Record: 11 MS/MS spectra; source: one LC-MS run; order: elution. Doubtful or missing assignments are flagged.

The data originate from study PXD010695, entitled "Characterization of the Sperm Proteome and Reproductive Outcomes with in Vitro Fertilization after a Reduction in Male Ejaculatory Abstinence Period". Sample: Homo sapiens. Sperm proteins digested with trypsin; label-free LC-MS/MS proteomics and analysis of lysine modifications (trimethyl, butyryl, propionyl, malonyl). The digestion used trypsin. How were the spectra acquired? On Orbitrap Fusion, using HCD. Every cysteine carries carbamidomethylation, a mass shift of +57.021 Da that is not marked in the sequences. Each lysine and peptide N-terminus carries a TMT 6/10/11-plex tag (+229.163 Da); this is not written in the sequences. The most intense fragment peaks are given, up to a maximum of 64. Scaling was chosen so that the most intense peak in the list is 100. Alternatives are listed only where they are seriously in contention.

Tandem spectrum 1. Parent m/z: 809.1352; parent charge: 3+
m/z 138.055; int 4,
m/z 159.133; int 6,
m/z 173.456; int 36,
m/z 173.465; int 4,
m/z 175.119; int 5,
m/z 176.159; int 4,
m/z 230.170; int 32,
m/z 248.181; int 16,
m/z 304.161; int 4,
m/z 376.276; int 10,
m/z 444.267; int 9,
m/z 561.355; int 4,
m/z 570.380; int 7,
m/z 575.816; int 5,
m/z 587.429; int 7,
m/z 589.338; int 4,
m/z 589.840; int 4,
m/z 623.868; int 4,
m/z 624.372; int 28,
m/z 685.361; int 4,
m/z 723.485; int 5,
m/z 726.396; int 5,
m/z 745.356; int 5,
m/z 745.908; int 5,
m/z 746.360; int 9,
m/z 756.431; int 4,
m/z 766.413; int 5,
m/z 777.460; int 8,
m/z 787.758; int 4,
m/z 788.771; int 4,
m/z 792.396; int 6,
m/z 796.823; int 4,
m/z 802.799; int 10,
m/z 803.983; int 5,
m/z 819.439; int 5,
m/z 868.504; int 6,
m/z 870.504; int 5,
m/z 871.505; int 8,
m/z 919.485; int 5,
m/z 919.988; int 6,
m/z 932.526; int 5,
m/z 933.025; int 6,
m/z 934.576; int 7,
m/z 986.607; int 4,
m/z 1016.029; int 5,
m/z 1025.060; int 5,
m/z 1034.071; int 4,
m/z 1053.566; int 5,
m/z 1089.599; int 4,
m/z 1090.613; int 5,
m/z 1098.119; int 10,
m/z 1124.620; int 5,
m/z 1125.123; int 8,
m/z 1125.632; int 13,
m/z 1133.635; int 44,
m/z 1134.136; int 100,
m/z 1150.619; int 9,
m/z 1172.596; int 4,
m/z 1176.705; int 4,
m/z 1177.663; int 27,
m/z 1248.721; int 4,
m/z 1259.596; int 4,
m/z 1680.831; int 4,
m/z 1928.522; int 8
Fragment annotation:
y_1: 376.28
y_3: 561.36
y_5: 819.44
y_6: 1176.71
y_7(2+): 624.37
y_9(2+): 745.91
y_12(2+): 919.49
b_1: 587.43
b_4: 934.58
b_6: 1177.66
b_6(2+): 589.34
b_10(2+): 932.53
b_12(2+): 1025.06
precursor-H2O(3+): 802.80
tag ion: 230.17
b_6(2+) iso1: 589.84
y_12(2+) iso1: 919.99
b_10(2+) iso1: 933.03
Peptide: KFAEQDAKEEANK via the M+1 peak - high
From protein: Peptidyl-prolyl cis-trans isomerase FKBP5 (FKBP5, Q13451) | Location: 415-427

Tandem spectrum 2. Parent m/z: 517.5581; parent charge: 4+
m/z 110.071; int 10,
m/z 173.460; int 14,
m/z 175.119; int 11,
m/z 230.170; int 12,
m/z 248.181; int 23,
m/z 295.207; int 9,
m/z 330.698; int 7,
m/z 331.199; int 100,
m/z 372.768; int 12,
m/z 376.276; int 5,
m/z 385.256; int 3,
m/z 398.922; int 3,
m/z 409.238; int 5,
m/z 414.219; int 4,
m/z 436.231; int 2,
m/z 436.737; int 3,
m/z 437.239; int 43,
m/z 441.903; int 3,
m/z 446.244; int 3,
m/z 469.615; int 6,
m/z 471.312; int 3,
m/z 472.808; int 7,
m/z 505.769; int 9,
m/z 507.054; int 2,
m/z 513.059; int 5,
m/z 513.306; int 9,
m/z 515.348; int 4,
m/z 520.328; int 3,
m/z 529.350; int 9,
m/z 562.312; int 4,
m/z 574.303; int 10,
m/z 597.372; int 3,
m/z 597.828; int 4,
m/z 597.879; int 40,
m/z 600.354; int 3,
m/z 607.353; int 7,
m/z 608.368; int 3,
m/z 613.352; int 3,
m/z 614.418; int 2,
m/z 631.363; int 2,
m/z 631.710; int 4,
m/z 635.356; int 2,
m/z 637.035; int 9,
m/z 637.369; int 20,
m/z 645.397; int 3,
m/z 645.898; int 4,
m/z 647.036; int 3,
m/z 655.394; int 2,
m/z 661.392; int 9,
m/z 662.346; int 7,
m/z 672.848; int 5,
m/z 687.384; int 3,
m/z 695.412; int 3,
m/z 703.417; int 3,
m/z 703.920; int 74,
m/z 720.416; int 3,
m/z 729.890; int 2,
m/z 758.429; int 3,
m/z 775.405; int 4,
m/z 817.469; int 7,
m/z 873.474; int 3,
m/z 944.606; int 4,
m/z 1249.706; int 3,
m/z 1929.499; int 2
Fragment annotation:
y_1: 376.28
y_3: 520.33
y_4: 635.36
y_8(2+): 645.40
b_2: 446.24
b_5: 775.41
tag ion: 230.17
y_8(2+) iso1: 645.90
Peptide: ESLTDPSKLDSGK via the M+3 peak - very low

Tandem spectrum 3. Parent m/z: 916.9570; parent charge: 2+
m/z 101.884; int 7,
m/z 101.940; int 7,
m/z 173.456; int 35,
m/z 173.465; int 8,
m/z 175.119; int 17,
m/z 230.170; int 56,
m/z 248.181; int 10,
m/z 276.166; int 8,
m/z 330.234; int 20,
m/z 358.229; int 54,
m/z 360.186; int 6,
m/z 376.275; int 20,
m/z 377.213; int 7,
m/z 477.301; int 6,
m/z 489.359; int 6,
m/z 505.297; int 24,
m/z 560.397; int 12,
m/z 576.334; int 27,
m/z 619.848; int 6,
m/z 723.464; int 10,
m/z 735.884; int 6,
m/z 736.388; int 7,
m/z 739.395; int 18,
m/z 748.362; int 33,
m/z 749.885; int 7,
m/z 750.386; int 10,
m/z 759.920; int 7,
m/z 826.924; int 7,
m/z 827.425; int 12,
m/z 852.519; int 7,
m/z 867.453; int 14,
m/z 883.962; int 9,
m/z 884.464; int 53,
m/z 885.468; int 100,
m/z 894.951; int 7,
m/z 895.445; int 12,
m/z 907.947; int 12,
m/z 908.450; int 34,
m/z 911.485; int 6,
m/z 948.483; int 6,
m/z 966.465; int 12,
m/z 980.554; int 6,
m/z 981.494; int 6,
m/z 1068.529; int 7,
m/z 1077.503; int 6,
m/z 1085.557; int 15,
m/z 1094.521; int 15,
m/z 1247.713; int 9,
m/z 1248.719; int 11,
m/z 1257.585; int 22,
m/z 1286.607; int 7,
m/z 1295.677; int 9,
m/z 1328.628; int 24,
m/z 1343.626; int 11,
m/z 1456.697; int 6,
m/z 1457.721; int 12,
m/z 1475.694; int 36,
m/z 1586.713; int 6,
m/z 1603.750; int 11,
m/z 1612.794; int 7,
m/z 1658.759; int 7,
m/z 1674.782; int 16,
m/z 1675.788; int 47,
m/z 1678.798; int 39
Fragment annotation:
y_1: 175.12
y_2: 276.17
y_3: 377.21
y_8: 966.47
y_9: 1094.52
y_10: 1257.59
y_11: 1328.63
y_12: 1475.69
b_1: 358.23
b_2: 505.30
b_3: 576.33
b_4: 739.40
b_5: 867.45
b_6: 981.49
b_7: 1068.53
b_8: 1286.61
b_9: 1343.63
b_10: 1456.70
y_3-NH3: 360.19
y_6-NH3: 748.36
y_9-NH3: 1077.50
a_1: 330.23
a_2: 477.30
precursor-H2O(2+): 907.95
precursor-NH3(2+): 908.45
tag ion: 230.17
Peptide: QFAYQNSW[+31.9898]GLTTR - fairly high
Precursor error: -3.4 ppm | From protein: Bifunctional glutamate/proline--tRNA ligase (EPRS1, P07814) | Location: 1266-1278

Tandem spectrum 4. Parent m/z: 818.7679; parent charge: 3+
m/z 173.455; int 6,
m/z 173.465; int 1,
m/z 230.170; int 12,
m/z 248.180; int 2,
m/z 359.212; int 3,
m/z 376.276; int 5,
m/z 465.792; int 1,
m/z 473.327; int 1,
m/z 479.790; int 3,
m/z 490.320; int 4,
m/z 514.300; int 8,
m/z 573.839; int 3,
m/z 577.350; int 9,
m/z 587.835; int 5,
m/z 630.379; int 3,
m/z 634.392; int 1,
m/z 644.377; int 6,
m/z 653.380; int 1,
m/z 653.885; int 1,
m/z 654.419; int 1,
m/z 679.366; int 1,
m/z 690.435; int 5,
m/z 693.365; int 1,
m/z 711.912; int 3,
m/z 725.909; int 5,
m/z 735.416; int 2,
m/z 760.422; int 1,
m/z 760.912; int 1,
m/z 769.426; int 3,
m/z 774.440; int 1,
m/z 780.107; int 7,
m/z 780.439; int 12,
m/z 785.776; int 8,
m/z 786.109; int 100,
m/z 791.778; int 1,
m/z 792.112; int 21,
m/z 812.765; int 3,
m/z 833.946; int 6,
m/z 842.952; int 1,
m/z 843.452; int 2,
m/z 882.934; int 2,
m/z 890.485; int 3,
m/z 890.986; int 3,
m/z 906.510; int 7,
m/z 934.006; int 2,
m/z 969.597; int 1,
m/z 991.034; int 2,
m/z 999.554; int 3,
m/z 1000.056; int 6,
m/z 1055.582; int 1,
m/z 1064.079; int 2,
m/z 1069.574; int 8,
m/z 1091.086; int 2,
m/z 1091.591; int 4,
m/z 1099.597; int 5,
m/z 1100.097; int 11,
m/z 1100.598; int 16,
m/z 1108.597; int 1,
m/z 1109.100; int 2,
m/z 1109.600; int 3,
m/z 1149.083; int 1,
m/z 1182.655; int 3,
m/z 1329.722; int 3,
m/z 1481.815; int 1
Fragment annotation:
y_1: 376.28
y_2: 490.32
y_3: 577.35
y_4: 690.44
y_6: 906.51
y_7: 1069.57
y_8: 1182.66
y_9: 1329.72
b_1: 359.21
b_5(2+): 479.79
b_8(2+): 693.37
b_11(2+): 882.93
y_14-H3PO4(2+): 999.55
b_6-H3PO4(2+): 514.30
b_7-H3PO4(2+): 587.84
b_8-H3PO4(2+): 644.38
b_9-H3PO4(2+): 725.91
b_10-H3PO4(2+): 769.43
b_11-H3PO4(2+): 833.95
b_12-H3PO4(2+): 890.49
b_13-H3PO4(2+): 934.01
b_14-H3PO4(2+): 991.03
precursor-H3PO4(3+): 786.11
precursor-H2O(3+): 812.77
tag ion: 230.17
b_12-H3PO4(2+) iso1: 890.99
y_14-H3PO4(2+) iso1: 1000.06
Peptide: EGGQKS[+79.9663]FLYSELSNK - high
Precursor error: +0.3 ppm | From protein: A-kinase anchor protein 4 (AKAP4, Q5JQC9) | Location: 295-309

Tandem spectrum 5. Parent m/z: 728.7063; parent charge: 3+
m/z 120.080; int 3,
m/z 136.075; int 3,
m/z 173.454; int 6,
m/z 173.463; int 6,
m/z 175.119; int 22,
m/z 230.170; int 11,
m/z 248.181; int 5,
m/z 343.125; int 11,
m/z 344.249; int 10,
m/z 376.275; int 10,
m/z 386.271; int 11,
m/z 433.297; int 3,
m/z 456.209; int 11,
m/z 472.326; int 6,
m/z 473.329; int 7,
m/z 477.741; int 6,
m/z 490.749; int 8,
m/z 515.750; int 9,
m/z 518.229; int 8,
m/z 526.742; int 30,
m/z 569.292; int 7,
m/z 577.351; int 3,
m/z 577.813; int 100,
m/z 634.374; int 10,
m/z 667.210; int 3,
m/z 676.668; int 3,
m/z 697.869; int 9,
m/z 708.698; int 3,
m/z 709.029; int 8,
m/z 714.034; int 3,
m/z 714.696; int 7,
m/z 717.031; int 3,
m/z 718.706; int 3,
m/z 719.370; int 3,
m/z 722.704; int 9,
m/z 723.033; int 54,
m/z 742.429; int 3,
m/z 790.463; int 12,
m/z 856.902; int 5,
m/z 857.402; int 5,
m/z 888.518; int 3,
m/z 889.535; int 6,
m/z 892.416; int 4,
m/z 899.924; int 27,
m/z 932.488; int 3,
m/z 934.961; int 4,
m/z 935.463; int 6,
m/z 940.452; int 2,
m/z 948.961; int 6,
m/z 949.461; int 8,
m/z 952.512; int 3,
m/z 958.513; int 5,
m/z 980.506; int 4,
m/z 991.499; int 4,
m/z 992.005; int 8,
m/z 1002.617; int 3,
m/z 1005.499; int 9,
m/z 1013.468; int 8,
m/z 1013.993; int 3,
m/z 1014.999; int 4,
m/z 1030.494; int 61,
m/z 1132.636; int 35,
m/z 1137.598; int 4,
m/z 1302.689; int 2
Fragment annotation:
y_1: 175.12
y_4: 472.33
y_8: 888.52
y_10: 1132.64
y_16(2+): 899.92
b_1: 386.27
b_7(2+): 526.74
b_13(2+): 856.90
b_14(2+): 892.42
b_15(2+): 948.96
b_16(2+): 1005.50
b_7-NH3(2+): 518.23
b_15-NH3(2+): 940.45
precursor-H2O(3+): 722.70
precursor-NH3(3+): 723.03
int. PSANCD[+21.9819]: 667.21
imm(F): 120.08
tag ion: 230.17
b_13(2+) iso1: 857.40
b_15(2+) iso1: 949.46
Peptide: RPSANCDPFSVTEALIR with a sodium ion in place of a proton (+21.982 Da) (unlocalised) - low

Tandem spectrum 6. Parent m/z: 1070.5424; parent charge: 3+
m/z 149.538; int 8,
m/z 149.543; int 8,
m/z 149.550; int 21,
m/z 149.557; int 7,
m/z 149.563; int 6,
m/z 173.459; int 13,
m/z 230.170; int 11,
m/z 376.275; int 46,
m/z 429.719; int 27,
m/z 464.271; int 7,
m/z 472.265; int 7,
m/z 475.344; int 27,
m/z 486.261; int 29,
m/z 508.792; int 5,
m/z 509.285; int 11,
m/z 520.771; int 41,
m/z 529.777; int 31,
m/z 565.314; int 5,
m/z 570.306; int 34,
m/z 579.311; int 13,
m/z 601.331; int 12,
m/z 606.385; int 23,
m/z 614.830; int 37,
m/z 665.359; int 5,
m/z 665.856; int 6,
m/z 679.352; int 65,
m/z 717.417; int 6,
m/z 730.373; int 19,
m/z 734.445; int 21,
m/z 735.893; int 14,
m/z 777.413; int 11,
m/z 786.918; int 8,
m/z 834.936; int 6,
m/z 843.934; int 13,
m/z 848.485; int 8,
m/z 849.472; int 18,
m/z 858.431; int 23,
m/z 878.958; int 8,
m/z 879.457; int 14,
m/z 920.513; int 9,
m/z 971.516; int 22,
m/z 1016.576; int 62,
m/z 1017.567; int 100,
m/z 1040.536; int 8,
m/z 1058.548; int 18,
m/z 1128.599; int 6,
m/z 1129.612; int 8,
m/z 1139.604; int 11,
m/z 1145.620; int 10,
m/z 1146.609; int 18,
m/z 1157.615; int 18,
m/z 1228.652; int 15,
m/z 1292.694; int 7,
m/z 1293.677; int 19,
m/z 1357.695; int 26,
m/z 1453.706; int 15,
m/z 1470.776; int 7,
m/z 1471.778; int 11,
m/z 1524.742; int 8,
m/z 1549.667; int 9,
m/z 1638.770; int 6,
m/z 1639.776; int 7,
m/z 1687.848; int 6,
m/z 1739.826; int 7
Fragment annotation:
y_1: 376.28
y_2: 475.34
y_3: 606.39
y_4: 734.45
y_5: 849.47
y_6: 920.51
y_7: 1017.57
y_7(2+): 509.29
y_8: 1146.61
y_9: 1293.68
y_10: 1453.71
y_11: 1524.74
y_12: 1638.77
y_13: 1739.83
b_2: 464.27
b_3: 601.33
b_4: 730.37
b_5: 858.43
b_5(2+): 429.72
b_6: 971.52
b_6(2+): 486.26
b_7: 1058.55
b_7(2+): 529.78
b_8: 1157.62
b_8(2+): 579.31
b_9: 1228.65
b_9(2+): 614.83
b_10: 1357.70
b_10(2+): 679.35
b_11: 1470.78
b_11(2+): 735.89
b_14(2+): 878.96
y_4-NH3: 717.42
y_8-H2O: 1128.60
b_7-H2O: 1040.54
b_7-H2O(2+): 520.77
b_8-H2O: 1139.60
b_8-H2O(2+): 570.31
b_12-H2O(2+): 777.41
tag ion: 230.17
b_14(2+) iso1: 879.46
b_11 iso1: 1471.78
y_12 iso1: 1639.78
Peptide: AYHEQLSVAEITNACFEPAN[+0.9840]QMVK - fairly high
Precursor error: +3.6 ppm

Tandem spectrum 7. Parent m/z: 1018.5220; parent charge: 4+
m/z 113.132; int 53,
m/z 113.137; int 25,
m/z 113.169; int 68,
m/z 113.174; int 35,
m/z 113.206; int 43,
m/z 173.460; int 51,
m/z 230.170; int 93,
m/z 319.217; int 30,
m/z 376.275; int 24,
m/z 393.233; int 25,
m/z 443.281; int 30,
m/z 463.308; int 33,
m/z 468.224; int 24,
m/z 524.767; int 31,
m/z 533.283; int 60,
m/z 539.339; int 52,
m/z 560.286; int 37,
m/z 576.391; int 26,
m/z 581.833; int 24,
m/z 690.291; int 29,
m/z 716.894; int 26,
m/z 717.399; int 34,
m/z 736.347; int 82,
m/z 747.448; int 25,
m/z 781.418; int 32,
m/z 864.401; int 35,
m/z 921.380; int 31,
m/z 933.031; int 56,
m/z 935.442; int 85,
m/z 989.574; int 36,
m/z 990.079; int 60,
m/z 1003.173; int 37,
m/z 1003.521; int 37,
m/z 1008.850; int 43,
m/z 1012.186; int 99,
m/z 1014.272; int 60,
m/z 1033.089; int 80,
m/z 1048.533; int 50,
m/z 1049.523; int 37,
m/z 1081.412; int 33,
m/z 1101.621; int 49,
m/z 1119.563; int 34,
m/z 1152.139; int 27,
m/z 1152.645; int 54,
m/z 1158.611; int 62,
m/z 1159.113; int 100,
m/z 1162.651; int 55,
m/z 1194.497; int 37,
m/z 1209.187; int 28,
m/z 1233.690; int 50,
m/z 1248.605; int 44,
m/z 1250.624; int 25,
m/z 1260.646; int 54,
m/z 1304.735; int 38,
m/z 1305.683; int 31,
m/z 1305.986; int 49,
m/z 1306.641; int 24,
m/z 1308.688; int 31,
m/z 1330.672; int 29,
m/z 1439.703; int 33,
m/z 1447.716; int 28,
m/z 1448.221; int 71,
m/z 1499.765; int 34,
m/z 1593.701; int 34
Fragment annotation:
y_18(2+): 990.08
y_21(2+): 1152.65
y_22(2+): 1209.19
b_6: 921.38
b_7: 1081.41
b_8: 1194.50
precursor-NH3(4+): 1014.27
tag ion: 230.17
Peptide: EAESCDCLQGFQLTHSLGGGTGSGM[+31.9898]GTLLISKIR - very low; EAESCDCLQGFQLTHSLGGGTGSGM[+31.9898]GTLLLSKIR - very low
Mass alone cannot separate the I and L versions.

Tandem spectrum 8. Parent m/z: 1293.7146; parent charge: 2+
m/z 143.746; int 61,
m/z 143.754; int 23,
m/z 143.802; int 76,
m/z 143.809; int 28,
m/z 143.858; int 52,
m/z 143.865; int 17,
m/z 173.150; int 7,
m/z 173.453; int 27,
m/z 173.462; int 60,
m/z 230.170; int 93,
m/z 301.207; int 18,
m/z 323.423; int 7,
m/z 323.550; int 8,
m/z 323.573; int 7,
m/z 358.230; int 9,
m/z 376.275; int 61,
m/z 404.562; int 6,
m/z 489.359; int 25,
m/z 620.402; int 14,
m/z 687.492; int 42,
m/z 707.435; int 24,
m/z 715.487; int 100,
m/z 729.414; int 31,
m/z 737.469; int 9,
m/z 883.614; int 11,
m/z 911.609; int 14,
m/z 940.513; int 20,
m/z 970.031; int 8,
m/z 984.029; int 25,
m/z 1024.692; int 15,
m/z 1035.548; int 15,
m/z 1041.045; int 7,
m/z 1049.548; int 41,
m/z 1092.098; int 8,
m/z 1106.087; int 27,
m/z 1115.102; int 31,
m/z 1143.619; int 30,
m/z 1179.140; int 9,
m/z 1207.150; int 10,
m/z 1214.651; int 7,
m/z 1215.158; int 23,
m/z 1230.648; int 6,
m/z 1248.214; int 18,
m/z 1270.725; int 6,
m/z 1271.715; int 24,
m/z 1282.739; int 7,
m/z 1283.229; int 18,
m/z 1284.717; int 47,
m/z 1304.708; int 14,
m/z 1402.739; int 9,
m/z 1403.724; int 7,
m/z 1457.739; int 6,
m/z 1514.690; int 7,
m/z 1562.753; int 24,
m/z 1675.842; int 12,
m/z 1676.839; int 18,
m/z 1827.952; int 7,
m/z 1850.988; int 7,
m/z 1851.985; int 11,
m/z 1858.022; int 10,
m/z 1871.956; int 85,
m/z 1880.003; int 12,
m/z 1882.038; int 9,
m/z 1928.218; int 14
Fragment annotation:
y_1: 376.28
y_2: 489.36
y_3: 620.40
y_4: 707.44
y_8: 1230.65
y_10: 1402.74
y_11: 1562.75
y_12: 1675.84
y_14: 1871.96
y_15(2+): 1115.10
y_16(2+): 1143.62
b_1: 301.21
b_2: 358.23
b_3: 715.49
b_5: 911.61
b_6: 1024.69
b_13: 1880.00
b_13(2+): 940.51
b_14(2+): 984.03
b_15(2+): 1049.55
b_16(2+): 1106.09
b_15-NH3(2+): 1041.05
a_3: 687.49
a_5: 883.61
precursor-H2O(2+): 1284.72
tag ion: 230.17
y_12 iso1: 1676.84
Peptide: AGKPVICATQMLESMIK and a sodium ion in place of a proton (+21.982 Da), position not fixed by the fragments - fairly high
From protein: Pyruvate kinase PKM (PKM, P14618) | Location: 320-336

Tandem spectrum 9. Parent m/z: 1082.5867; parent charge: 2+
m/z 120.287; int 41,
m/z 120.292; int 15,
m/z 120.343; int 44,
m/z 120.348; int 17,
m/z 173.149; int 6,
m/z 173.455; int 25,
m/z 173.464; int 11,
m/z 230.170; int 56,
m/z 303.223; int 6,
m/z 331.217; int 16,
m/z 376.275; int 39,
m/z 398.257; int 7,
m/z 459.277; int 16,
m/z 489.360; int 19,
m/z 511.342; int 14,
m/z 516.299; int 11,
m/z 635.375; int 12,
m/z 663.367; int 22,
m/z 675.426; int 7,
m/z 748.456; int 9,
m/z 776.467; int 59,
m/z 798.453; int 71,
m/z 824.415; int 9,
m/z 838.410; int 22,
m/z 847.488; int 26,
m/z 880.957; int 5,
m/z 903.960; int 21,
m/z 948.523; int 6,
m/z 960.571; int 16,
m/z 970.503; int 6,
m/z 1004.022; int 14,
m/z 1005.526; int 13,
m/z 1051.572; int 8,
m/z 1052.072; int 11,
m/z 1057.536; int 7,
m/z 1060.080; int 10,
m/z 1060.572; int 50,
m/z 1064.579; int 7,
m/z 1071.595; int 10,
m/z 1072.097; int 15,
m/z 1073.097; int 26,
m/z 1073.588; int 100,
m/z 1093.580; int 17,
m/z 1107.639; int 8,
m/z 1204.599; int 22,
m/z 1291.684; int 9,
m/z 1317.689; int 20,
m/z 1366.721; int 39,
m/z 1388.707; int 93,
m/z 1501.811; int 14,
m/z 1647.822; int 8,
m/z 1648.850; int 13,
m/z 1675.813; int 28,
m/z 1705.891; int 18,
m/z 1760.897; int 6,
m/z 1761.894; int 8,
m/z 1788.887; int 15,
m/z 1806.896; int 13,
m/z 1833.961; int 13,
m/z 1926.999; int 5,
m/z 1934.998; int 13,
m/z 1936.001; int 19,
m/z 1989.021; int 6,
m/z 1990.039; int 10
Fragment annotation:
y_1: 376.28
y_2: 489.36
y_4: 675.43
y_5: 776.47
y_7: 970.50
y_8: 1057.54
y_9: 1204.60
y_10: 1317.69
y_12: 1501.81
y_14: 1705.89
y_15: 1833.96
b_1: 331.22
b_2: 459.28
b_3: 516.30
b_4: 663.37
b_6: 847.49
b_7: 960.57
b_8: 1107.64
b_11: 1388.71
b_14: 1675.81
b_15: 1788.89
a_1: 303.22
a_4: 635.38
a_14: 1647.82
a_15: 1760.90
precursor-H2O(2+): 1073.59
tag ion: 230.17
a_15 iso1: 1761.89
Peptide: TQGFLALFSGDTGEIK with a sodium ion in place of a proton (+21.982 Da) (unlocalised) - fairly high
From protein: RuvB-like 2 (RUVBL2, Q9Y230) | Location: 254-269

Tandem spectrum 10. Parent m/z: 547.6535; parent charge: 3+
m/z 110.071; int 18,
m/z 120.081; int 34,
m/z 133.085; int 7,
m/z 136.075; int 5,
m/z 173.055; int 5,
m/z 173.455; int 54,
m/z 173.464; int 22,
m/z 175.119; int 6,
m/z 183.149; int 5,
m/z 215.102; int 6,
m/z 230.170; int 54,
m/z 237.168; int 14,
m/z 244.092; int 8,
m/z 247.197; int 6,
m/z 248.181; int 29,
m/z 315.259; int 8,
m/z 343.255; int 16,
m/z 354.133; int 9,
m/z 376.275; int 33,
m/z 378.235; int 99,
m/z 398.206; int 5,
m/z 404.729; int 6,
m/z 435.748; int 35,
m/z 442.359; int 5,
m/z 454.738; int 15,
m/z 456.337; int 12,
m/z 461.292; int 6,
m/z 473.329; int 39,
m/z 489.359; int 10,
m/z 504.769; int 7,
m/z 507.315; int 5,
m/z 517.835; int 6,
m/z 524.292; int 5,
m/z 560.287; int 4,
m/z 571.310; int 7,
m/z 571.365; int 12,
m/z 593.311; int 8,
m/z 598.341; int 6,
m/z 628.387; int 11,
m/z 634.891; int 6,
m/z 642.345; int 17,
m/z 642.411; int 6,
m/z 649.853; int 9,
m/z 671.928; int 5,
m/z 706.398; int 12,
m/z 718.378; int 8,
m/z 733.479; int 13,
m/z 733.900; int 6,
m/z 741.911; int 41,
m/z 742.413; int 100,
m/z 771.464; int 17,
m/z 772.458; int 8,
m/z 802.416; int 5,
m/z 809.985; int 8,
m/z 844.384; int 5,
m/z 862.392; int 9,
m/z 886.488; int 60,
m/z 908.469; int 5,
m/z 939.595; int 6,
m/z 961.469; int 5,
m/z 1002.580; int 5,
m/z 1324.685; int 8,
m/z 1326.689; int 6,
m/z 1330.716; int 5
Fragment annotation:
y_1: 376.28
y_2: 473.33
y_2(2+): 237.17
y_4: 733.48
y_5(2+): 435.75
y_7(2+): 593.31
y_8(2+): 649.85
b_1: 343.26
b_2: 456.34
b_3: 642.41
b_4: 771.46
b_5: 908.47
a_1: 315.26
imm(F): 120.08
tag ion: 230.17
Peptide: IIWEDIFPK and a sodium ion in place of a proton (+21.982 Da), position not fixed by the fragments - fairly high
From protein: Glycogen debranching enzyme (AGL, P35573) | Location: 287-295

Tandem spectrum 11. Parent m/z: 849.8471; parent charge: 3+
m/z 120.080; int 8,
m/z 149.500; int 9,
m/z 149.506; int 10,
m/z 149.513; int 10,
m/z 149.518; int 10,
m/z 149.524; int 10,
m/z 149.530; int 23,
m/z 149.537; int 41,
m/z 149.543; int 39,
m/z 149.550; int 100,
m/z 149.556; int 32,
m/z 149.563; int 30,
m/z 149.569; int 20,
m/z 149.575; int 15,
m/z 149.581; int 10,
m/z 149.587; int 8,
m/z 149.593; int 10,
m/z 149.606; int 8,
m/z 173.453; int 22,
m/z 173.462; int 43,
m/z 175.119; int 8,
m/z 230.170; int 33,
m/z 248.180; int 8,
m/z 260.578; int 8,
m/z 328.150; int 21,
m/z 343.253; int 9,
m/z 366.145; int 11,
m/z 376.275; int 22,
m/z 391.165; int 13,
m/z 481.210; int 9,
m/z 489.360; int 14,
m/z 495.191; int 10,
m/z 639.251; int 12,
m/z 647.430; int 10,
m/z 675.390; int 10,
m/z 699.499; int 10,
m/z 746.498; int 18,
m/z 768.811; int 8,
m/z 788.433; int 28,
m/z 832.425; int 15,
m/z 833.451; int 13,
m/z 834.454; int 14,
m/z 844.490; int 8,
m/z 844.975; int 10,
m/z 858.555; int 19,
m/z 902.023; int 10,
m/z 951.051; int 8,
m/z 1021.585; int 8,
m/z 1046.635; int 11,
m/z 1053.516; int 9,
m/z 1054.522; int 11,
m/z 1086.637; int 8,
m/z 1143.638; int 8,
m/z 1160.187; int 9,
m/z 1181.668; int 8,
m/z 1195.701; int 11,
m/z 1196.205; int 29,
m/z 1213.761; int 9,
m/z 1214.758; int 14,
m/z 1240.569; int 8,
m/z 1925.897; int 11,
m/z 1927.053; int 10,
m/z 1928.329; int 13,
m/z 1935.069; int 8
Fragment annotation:
y_1: 376.28
y_2: 489.36
y_4: 647.43
y_5: 746.50
y_12(2+): 858.56
b_1: 343.25
b_6: 832.43
b_11(2+): 788.43
b_12(2+): 844.98
b_14(2+): 951.05
b_17(2+): 1086.64
b_16-NH3(2+): 1021.59
tag ion: 230.17
Peptide: IN[+0.9840]ASTDSLAKDLIVSALK - medium